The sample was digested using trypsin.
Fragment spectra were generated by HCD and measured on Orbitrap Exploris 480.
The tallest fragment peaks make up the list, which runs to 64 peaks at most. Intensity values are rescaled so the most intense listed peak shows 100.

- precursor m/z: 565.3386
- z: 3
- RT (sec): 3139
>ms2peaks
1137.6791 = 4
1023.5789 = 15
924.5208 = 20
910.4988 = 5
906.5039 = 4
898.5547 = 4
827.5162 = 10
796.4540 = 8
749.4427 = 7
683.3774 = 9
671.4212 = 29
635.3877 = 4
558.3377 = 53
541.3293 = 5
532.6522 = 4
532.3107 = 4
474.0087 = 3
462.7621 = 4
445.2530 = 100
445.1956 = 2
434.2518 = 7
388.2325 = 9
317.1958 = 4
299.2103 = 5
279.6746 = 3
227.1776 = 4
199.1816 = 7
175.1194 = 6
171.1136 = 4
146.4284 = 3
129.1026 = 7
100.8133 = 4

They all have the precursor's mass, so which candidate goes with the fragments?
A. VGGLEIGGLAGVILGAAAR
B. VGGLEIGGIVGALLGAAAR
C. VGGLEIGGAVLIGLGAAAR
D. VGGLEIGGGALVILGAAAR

The answer is A. Matching the b and y ions to the spectrum gives 13 for A, 11 for B, 7 for C and 10 for D.

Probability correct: 0.99
Assignments: 129.1026 = a2, 171.1136 = internal-GL, 175.1194 = y1, 199.1816 = internal-IL-28, 227.1776 = internal-IL, 279.6746 = y6^2, 317.1958 = y3, 388.2325 = y4, 445.2530 = y5, 558.3377 = y6, 671.4212 = y7, 683.3774 = b8, 796.4540 = b9, 827.5162 = y9, 898.5547 = y10, 906.5039 = b11-18, 924.5208 = b11, 1023.5789 = b12